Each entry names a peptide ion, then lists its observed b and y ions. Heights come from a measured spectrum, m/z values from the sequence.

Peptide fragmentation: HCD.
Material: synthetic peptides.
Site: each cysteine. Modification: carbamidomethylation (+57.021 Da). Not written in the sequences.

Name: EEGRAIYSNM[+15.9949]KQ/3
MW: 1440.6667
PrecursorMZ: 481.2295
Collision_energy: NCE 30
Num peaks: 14
147.076 100 y1
259.092 4 b2
275.171 40 y2
312.145 17 y5(2+)
393.676 13 y6(2+)
422.207 25 y3
536.250 38 y4
543.252 17 b5
592.298 27 y10(2+)
623.282 96 y5
656.336 33 b6
656.819 6 y11(2+)
786.345 54 y6
819.400 8 b7

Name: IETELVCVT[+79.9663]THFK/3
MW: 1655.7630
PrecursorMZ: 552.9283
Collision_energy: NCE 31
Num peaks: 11
147.113 54 y1
243.134 100 b2
294.181 37 y2
344.182 83 b3
431.240 27 y3
473.224 31 b4
532.288 37 y4
586.308 15 b5
812.370 17 y6
972.401 44 y7
1071.469 26 y8

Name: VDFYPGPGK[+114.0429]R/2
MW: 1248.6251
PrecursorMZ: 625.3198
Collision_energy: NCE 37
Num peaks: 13
175.119 9 y1
215.103 18 b2
314.680 2 y5(2+)
362.171 14 b3
363.206 14 y6(2+)
444.738 2 y7(2+)
474.278 3 y3
571.331 10 y4
628.353 19 y5
725.405 100 y6
888.469 8 y7
1035.537 5 y8
1150.564 2 y9

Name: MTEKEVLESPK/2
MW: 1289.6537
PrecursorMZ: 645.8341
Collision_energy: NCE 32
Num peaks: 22
147.113 16 y1
233.095 29 b2
244.166 100 y2
331.198 64 y3
362.138 8 b3
460.240 20 y4
465.269 27 y8(2+)
490.233 7 b4
524.255 1 b9(2+)
529.790 21 y9(2+)
573.324 39 y5
580.314 68 y10(2+)
619.276 20 b5
672.393 46 y6
718.344 16 b6
801.435 82 y7
831.428 8 b7
929.530 51 y8
960.471 9 b8
1047.503 11 b9
1058.573 42 y9
1159.620 21 y10

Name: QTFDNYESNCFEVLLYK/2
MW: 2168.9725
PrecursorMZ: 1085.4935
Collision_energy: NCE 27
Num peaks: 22
147.113 21 y1
230.114 16 b2
310.176 65 y2
423.260 54 y3
492.209 5 b4
536.344 63 y4
606.252 5 b5
635.413 18 y5
764.455 16 y6
898.358 6 b7
911.524 14 y7
970.940 12 y15(2+)
1021.464 4 y16(2+)
1071.554 31 y8
1185.597 33 y9
1272.629 100 y10
1401.672 88 y11
1564.735 41 y12
1634.643 4 b13
1678.778 18 y13
1793.805 24 y14
1940.874 4 y15

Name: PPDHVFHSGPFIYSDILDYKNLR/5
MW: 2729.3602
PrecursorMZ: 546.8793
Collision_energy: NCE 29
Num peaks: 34
175.119 5 y1
288.203 3 y2
310.140 4 b3
325.487 4 b9(3+)
347.206 13 y5(2+)
402.246 10 y3
404.719 4 y6(2+)
415.701 4 b7(2+)
447.199 3 b4
459.217 4 b8(2+)
461.261 16 y7(2+)
467.245 3 y11(3+)
487.728 33 b9(2+)
517.803 19 y8(2+)
530.341 9 y4
536.254 18 b10(2+)
546.267 3 b5
575.317 23 y9(2+)
609.788 100 b11(2+)
618.833 74 y10(2+)
634.332 1 y16(3+)
666.330 26 b12(2+)
693.404 19 y5
700.364 52 y11(2+)
756.906 4 y12(2+)
808.431 36 y6
830.394 7 b7
848.891 3 b15(2+)
917.426 3 b8
921.515 24 y7
974.448 5 b9
1034.599 4 y8
1149.626 3 y9
1218.569 1 b11

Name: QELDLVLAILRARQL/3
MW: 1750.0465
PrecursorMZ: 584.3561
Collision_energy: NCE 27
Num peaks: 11
132.102 3 y1
258.108 13 b2
371.193 4 b3
435.288 5 y7(2+)
470.806 18 y8(2+)
527.348 77 y9(2+)
576.882 100 y10(2+)
633.424 75 y11(2+)
690.938 100 y12(2+)
747.480 77 y13(2+)
812.001 12 y14(2+)

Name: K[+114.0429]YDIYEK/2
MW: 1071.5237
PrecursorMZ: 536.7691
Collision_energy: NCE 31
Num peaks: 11
147.113 53 y1
276.155 34 y2
406.208 10 b2
439.219 54 y3
521.235 21 b3
552.303 30 y4
634.320 19 b4
667.330 100 y5
797.383 12 b5
830.393 79 y6
926.425 9 b6

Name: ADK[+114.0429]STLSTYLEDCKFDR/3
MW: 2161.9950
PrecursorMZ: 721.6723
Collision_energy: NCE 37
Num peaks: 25
175.119 68 y1
187.071 8 b2
219.111 5 y3(2+)
290.146 11 y2
363.174 22 y5(2+)
420.687 10 y6(2+)
429.209 24 b3
437.214 30 y3
516.241 6 b4
541.750 8 y8(2+)
565.309 18 y4
617.289 7 b5
623.282 10 y9(2+)
673.806 7 y10(2+)
717.322 13 y11(2+)
725.340 73 y5
730.373 8 b6
773.864 8 y12(2+)
840.367 69 y6
867.904 6 y14(2+)
969.409 100 y7
1082.494 79 y8
1245.557 40 y9
1346.604 23 y10
1433.637 29 y11

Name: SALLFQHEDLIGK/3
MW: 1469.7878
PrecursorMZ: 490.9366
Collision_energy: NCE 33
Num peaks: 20
147.113 22 y1
159.076 79 b2
204.134 100 y2
272.160 31 b3
273.168 3 y5(2+)
317.218 19 y3
385.245 2 b4
406.219 30 y7(2+)
430.302 16 y4
470.248 10 y8(2+)
543.783 90 y9(2+)
545.329 14 y5
600.325 78 y10(2+)
656.867 46 y11(2+)
674.372 25 y6
692.385 5 y12(2+)
811.431 62 y7
939.489 13 y8
1086.558 18 y9
1199.642 2 y10

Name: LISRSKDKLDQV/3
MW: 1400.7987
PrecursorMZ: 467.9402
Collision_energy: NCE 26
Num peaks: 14
118.086 9 y1
227.175 9 b2
246.145 3 y2
423.240 7 y7(2+)
464.782 2 b8(2+)
578.838 14 b10(2+)
588.323 100 y10(2+)
602.351 1 y5
642.867 39 b11(2+)
644.865 51 y11(2+)
685.436 2 b6
717.378 3 y6
800.462 1 b7
928.557 1 b8

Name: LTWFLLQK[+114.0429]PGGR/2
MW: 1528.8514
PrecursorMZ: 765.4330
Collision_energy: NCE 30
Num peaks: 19
175.119 7 y1
215.139 7 b2
386.215 97 y4
401.218 16 b3
491.793 4 y8(2+)
548.287 27 b4
565.327 10 y9(2+)
628.353 43 y5
649.866 5 b10(2+)
658.367 22 y10(2+)
661.371 19 b5
708.891 8 y11(2+)
756.411 86 y6
774.455 6 b6
869.495 100 y7
982.579 72 y8
1129.648 49 y9
1144.651 11 b8
1315.727 16 y10